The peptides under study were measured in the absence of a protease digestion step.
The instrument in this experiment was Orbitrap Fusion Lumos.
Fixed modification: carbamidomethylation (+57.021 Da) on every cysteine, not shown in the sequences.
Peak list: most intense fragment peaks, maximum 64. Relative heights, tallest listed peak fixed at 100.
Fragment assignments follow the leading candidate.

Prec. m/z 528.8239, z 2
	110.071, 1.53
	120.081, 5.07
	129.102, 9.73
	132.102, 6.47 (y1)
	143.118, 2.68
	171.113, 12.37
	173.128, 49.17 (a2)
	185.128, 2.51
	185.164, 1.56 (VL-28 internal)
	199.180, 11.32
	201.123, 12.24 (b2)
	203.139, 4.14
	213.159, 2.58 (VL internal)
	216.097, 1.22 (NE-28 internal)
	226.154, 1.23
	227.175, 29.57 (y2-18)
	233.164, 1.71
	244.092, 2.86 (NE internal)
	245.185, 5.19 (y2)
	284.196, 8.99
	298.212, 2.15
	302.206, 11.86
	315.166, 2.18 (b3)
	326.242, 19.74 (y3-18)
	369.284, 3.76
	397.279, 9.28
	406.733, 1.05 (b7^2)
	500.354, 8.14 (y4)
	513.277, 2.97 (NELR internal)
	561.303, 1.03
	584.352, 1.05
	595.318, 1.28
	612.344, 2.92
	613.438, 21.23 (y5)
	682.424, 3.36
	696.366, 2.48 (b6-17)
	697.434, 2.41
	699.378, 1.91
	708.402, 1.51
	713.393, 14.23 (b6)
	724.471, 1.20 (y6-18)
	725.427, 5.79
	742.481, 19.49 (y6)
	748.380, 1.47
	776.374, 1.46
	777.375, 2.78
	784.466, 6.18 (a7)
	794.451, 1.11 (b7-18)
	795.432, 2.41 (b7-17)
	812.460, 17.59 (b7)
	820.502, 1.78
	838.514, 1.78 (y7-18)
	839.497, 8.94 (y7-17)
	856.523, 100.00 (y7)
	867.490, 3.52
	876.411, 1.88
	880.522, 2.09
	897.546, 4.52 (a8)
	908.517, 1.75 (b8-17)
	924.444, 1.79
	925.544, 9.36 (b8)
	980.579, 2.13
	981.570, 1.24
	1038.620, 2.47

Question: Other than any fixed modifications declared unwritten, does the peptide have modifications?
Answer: Negative.

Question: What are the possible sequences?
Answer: SLNELRVLL
Reliability: 99%

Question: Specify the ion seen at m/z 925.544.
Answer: The annotation at m/z 925.544 is b8, which stands for the first 8 residues (SLNELRVL), charge 1+.

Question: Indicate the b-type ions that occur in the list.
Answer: b2, b3, b6, b7 and b8.